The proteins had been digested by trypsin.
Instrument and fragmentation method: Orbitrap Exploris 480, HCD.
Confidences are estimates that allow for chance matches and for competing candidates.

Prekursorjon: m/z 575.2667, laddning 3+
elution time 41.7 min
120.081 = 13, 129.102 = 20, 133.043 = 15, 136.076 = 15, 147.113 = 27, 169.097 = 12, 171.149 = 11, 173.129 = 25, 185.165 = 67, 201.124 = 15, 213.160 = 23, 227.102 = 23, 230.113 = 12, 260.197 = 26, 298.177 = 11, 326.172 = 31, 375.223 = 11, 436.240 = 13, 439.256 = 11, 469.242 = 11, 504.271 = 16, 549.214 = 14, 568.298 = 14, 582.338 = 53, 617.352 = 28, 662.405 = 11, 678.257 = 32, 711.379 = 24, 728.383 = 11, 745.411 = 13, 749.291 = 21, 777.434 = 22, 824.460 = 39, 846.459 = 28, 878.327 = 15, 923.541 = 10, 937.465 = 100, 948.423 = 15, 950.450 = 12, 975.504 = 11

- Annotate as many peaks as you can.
  - 147.113: y1
- 260.197: y2
- 375.223: y3
- 504.271: y4
- 617.352: y5
- 745.411: y6
- 846.459: y7
- 975.504: y8
- 169.097: b2
- 549.214: b5
- 678.257: b6
- 749.291: b7
- 129.102: y1-H2O
- 728.383: y6-NH3
- 133.043: immonium C(cam)
- 136.076: immonium Y

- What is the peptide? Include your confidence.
  PAYGC(cam)EAETQIEDIK (near certain)

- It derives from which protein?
  Cation-independent mannose-6-phosphate receptor (Igf2r, Q07113), residues 977 to 991.